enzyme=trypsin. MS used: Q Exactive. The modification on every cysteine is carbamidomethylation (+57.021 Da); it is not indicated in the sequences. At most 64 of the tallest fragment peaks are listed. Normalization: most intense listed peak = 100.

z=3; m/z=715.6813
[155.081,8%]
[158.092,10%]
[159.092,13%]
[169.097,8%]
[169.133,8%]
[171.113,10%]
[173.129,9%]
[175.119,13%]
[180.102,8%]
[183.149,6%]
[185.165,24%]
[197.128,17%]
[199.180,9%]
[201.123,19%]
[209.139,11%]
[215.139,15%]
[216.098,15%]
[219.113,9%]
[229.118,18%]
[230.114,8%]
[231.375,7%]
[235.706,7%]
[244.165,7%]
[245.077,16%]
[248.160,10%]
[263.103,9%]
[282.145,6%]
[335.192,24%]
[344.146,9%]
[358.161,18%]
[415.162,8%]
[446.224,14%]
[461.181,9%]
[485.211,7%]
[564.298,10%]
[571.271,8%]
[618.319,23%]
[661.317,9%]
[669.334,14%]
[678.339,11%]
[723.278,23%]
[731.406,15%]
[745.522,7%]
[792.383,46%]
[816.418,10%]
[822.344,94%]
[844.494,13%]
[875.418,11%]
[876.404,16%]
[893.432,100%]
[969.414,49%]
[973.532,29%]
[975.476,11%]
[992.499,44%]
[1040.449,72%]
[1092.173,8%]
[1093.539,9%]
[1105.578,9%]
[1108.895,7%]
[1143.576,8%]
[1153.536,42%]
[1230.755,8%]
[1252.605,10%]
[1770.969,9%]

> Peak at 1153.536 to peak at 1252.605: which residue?
They sit 99.069 apart, and that matches valine (V) (residue mass 99.068).

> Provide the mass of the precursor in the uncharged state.
2144.022 Da, from (m/z − 1.00728) × 3.

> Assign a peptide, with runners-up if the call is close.
KGCDFDVFALVTNNTQSTK (confidence 0.99)

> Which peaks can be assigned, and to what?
[(893.432, "y8"), (822.344, "b7"), (1040.449, "b9"), (969.414, "b8"), (792.383, "y7"), (992.499, "y9"), (1153.536, "b10"), (335.192, "y3"), (723.278, "b6"), (201.123, "internal VT"), (876.404, "y8-NH3"), (216.098, "internal TN"), (446.224, "y4-NH3"), (159.092, "y3-H2O++"), (875.418, "y8-H2O"), (678.339, "y6"), (975.476, "y9-NH3"), (1252.605, "b11"), (248.160, "y2"), (564.298, "y5"), (173.129, "internal VT-CO"), (219.113, "internal FA"), (263.103, "internal DF"), (661.317, "y6-NH3"), (461.181, "b4"), (1105.578, "y10"), (169.097, "b2-NH3"), (230.114, "internal TQ"), (485.211, "b8++")]

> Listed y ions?
y2, y3, y5, y6, y7, y8, y9 and y10.

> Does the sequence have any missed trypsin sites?
Count: 1. Location: after K1.

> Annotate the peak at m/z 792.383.
m/z 792.383 is due to y7, that is, the last 7 residues (NNTQSTK), charge 1+.